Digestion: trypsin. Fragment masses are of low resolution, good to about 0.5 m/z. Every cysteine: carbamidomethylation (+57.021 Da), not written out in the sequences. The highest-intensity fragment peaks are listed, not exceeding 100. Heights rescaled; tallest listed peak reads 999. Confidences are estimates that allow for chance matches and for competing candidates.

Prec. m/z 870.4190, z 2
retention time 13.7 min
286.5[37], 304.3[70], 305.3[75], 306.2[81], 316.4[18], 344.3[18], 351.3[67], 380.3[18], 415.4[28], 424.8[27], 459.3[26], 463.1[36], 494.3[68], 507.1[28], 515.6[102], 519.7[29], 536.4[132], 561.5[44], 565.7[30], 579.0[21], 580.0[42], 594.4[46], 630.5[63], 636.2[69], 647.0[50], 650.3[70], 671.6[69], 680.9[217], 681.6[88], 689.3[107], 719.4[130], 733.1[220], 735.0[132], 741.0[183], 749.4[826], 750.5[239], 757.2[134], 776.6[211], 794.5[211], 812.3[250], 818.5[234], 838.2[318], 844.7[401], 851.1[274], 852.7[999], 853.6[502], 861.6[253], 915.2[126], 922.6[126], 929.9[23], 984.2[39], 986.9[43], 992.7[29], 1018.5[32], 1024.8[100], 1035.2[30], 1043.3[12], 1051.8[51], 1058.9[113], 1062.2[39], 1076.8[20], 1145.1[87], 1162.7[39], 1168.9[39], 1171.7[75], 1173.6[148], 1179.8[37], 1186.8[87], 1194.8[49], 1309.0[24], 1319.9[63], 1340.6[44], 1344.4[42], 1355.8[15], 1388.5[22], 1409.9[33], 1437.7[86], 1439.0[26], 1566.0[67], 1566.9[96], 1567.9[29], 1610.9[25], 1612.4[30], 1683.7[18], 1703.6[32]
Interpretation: LEHRQEEEQKEER
How sure: near certain, 99%
Modifications: none
Chemical formula: C70H114N24O28
Calculated monoisotopic mass: 1738.8234 Da
Cleavages seen: 9 of 12
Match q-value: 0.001
Interpreted peaks: 304.3 (y2) | 561.5 (y4) | 689.3 (y5) | 818.5 (y6) | 1076.8 (y8) | 680.9 (y10²⁺) | 749.4 (y11²⁺) | 380.3 (b3) | 536.4 (b4) | 922.6 (b7) | 1051.8 (b8) | 1179.8 (b9) | 1566.0 (b12) | 415.4 (y3-H2O) | 776.6 (b6-NH3) | 1162.7 (b9-NH3) | 861.6 (prec-H2O²⁺)